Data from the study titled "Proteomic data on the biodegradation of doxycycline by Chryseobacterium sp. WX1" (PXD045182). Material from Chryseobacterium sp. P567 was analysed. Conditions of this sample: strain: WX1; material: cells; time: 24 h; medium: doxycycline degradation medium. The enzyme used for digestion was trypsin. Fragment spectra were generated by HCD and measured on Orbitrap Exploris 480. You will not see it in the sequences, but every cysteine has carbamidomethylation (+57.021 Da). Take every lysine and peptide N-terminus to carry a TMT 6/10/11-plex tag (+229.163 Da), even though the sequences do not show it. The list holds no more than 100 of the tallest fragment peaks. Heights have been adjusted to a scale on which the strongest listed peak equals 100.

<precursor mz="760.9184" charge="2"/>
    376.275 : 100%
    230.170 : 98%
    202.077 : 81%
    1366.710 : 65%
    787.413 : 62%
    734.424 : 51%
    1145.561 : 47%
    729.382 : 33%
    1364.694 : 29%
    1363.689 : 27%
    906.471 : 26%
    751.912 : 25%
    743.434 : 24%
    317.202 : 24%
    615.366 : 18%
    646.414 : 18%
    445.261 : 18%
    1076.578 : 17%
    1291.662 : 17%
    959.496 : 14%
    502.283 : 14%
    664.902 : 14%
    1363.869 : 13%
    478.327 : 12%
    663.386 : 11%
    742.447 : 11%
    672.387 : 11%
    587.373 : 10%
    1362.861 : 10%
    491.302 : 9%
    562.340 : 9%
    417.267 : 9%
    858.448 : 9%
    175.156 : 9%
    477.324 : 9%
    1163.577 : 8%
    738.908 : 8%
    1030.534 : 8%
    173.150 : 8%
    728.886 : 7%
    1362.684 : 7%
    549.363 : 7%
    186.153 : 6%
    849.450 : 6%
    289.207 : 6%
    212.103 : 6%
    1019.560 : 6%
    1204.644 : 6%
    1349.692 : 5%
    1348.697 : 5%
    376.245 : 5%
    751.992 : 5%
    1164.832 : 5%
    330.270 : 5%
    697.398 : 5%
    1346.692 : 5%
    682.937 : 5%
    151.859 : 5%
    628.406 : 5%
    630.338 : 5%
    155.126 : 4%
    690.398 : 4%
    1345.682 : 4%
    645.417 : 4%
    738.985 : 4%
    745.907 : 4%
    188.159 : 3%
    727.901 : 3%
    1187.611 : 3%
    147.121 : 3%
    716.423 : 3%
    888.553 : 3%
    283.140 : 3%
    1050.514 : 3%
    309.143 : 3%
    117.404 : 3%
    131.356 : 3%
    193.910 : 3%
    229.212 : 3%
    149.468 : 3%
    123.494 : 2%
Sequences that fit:
1) SQGLGDATADK [secure, 99%]
Matched intensity: 53% | Bonds covered: 10 of 10 | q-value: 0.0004 | Residues the ladder does not order: none
Peak identities:
376.28,y_1
491.30,y_2
562.34,y_3
663.39,y_4
734.42,y_5
849.45,y_6
906.47,y_7
1019.56,y_8
1076.58,y_9
1204.64,y_10
317.20,b_1
445.26,b_2
502.28,b_3
615.37,b_4
672.39,b_5
787.41,b_6
858.45,b_7
959.50,b_8
1030.53,b_9
1145.56,b_10
1187.61,y_10-NH3
289.21,a_1
417.27,a_2
587.37,a_4
751.91,prec-H2O++
230.17,whole tag